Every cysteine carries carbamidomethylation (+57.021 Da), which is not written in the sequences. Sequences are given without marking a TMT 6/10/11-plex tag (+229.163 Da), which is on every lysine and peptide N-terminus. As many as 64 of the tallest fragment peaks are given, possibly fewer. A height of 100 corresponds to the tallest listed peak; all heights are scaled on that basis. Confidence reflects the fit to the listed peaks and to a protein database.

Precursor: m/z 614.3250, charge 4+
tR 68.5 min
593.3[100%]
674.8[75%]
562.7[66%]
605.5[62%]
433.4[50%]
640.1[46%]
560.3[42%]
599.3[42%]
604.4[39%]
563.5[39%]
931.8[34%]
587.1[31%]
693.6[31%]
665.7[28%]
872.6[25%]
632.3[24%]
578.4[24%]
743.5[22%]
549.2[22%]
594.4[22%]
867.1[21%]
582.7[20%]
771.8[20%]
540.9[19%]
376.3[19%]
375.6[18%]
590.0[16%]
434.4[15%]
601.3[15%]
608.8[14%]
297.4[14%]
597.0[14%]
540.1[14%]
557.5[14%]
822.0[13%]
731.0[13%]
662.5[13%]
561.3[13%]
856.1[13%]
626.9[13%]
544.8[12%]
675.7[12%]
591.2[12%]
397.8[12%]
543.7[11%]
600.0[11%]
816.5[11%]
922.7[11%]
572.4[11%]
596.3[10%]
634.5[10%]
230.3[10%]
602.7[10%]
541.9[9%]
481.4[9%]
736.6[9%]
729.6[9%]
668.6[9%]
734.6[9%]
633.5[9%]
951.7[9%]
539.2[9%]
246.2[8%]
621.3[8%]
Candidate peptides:
1) IHTGEKPYTCSECGK: 0.95
Modifications: only the fixed ones | Formula: C97[13C]12H175N24[15N]3O32S2 | Calculated mass: 2453.2652 Da | Error: +2.3 ppm | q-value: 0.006 | Precursor neutral mass: 2453.271 Da
Ion assignments: y1 at 376.3, y2 at 433.4, y3 at 593.3, y3^2 at 297.4, y9^2 at 665.7, b9^2 at 743.5, b11^2 at 867.1, b12^2 at 931.8, b13^3 at 674.8, y2+i at 434.4, y3+i at 594.4

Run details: This sample is of Homo sapiens origin. Protein cleavage by trypsin. Fragmentation by CID; spectra measured on Orbitrap Fusion. Fragment tolerance: 0.5 m/z.